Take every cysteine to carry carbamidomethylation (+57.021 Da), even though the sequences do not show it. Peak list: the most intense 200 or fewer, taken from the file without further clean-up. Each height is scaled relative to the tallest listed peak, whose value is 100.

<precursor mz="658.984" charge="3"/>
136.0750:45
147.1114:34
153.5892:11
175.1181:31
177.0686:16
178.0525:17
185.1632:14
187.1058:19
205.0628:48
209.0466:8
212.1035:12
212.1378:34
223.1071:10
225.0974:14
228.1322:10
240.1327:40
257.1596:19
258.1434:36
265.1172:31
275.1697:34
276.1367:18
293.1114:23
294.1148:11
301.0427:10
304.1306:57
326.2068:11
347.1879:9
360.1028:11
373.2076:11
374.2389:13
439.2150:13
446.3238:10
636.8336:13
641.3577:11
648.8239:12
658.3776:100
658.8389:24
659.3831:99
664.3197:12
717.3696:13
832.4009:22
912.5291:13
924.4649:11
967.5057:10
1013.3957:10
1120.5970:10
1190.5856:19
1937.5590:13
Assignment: M[Oxidation]GVSVASHSSALDEDVVQK
Chance of being right: 0.99
Modifications: oxidation on M1 | Elemental formula: C81H135N23O32S | Calculated monoisotopic mass: 1973.9364 Da | Intensity explained: 37% | Cleavages seen: 9 of 18 | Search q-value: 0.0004 | Organism: Nitrospira moscoviensis | Observed mass: 1973.930 Da | Residues whose order the peaks leave open: M1-G2, S4-S7, S9-L12, E14-V16
Interpreted peaks:
- b3, 304.1306
- b2, 205.0628
- b3-64, 240.1327
- y2-17, 258.1434
- y2, 275.1697
- y1, 147.1114
- y7, 832.4009
- y2-18, 257.1596
- y11, 1190.5856
- a3, 276.1367
- a2, 177.0686
- y3, 374.2389
- y6, 717.3696
- y12^2, 664.3197
- DED internal, 360.1028

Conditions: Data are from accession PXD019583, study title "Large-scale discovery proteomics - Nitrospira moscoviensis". Species: Nitrospira moscoviensis. Conditions of this sample: run type: fraction series; strain: M-1; genome: NZ_CP011801.1; material: cells; medium: NOB mineral salts medium with nitrite; setting: membrane bioreactor, steady state; extract: soluble protein fraction, high pH reversed-phase fractionated; fraction: high pH fraction 3. The digesting enzyme was trypsin. Acquired on Q Exactive.